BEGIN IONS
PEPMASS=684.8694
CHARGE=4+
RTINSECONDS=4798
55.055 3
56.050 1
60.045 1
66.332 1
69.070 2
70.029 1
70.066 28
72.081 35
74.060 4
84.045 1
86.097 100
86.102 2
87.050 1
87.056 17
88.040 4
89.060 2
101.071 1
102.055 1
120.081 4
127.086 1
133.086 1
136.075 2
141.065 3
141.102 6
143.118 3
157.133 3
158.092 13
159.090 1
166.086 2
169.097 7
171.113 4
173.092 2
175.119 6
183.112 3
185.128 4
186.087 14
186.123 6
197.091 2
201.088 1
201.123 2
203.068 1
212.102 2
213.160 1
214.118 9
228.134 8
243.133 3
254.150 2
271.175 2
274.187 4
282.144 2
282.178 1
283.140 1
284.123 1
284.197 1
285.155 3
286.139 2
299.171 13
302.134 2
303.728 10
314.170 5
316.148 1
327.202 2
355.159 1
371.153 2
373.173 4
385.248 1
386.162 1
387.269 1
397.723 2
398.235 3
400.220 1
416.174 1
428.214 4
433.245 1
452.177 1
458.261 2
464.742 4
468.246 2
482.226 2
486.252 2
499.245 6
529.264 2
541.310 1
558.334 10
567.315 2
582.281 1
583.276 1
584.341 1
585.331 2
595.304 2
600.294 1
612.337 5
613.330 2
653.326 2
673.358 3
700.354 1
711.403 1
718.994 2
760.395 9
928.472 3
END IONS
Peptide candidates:
1) NALEAIVTAINVSDLGLNPASDGNIVR [99%]
Monoisotopic mass: 2735.4454 Da
Precursor error: +1.1 ppm
Share of listed intensity explained: 83%
Backbone bonds with an ion: 13 of 26
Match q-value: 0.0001
Measured neutral mass: 2735.448 Da
Stretches of unproven order: N1-A2, T8-N18, P19-A20, G23-N24
Peak assignments: y1 175.12, y2 274.19, y3 387.27, y5 558.33, y6 673.36, y7 760.40, y9 928.47, y9^2 464.74, b2 186.09, b3 299.17, b4 428.21, b5 499.25, b6 612.34, b7 711.40, y5-NH3 541.31, b3-NH3 282.14, b5-NH3 482.23, b6-NH3 595.30, a1 87.06, a2 158.09, a3 271.18, a4 400.22, a6 584.34, internal-PA-CO 141.10, internal-LG-CO 143.12, internal-AL-CO 157.13, internal-PA 169.10, internal-LG 171.11, internal-TA 173.09, internal-VT-H2O 183.11, internal-AL 185.13, internal-NV-CO 186.12, internal-EA 201.09, internal-VT 201.12, internal-NP 212.10, internal-IV 213.16, internal-NV 214.12, internal-IN 228.13, internal-LE 243.13, internal-NPA 283.14, internal-VSD-H2O 284.12, internal-AIV 284.20, internal-GLN 285.16, internal-DLG 286.14, internal-VSD 302.13, internal-ALE 314.17, internal-SDL 316.15, internal-INV 327.20, internal-PASD 371.15, internal-SDLG 373.17, internal-NVSD 416.17, imm. S 60.05, imm. P 70.07, imm. V 72.08, imm. T 74.06, imm. E-H2O 84.05, imm. L/I 86.10, imm. D 88.04, imm. E 102.06

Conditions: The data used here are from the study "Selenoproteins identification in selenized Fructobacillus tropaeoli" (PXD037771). This one is from Fructobacillus tropaeoli. The sample: strain: CRL 2034; material: cell-free extract; medium: MRSf; time: 24 h growth; extract: size-exclusion chromatography selenium peak fraction, trypsin digest. enzyme=trypsin. The measurements used Q Exactive HF as the mass spectrometer and HCD for fragmentation.